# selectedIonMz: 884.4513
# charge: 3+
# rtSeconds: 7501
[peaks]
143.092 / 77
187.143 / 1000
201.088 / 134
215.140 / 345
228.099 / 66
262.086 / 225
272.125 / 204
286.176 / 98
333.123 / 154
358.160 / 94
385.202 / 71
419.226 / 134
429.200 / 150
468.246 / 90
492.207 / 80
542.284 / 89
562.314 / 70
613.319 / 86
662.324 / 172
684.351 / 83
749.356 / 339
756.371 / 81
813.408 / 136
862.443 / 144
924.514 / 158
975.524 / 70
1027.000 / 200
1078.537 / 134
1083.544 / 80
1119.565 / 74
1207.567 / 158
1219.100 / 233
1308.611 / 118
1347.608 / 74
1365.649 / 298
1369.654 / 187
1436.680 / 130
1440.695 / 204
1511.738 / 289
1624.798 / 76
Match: TIAEALADELIAASNEDGQKSYTIK (90%)
Molecular formula: C114H187N29O43 | Calculated monoisotopic mass: 2650.3338 Da | Matched intensity: 55% | Cleavages seen: 9 of 24 | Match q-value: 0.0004 | Measured neutral mass: 2650.332 Da | Residues whose order the peaks leave open: T1-I2, E4-A5, A7-L10, S14-D17, G18-K25
Peak labels:
924.514 → y8
1369.654 → y12
1440.695 → y13
1511.738 → y14
756.371 → y14(2+)
1624.798 → y15
1027.000 → y19(2+)
1083.544 → y20(2+)
1219.100 → y23(2+)
215.140 → b2
286.176 → b3
468.246 → b5-18
187.143 → a2
201.088 → int(AE)
272.125 → int(AEA)
358.160 → int(DEL)
429.200 → int(LADE)
Probable co-eluting peptide: SCAAAGTECLISGWGNTK, 2+, precursor 884.90. Ions: b3 262.086, b4 333.123, y4 419.226, y6 662.324, y7 749.356, y8 862.443, y9 975.524, y10 1078.537, y13 1365.649, y14 1436.680

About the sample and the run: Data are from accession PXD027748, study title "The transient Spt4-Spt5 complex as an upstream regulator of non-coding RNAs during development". The analysed material came from Paramecium tetraurelia. Sample details: material: whole-cell extract; time: beginning of sexual cycle (meiosis); medium: WGP medium, then starved; extract: anti-FLAG immunoprecipitate. Enzymatic digestion was performed using trypsin. The instrument was Q Exactive.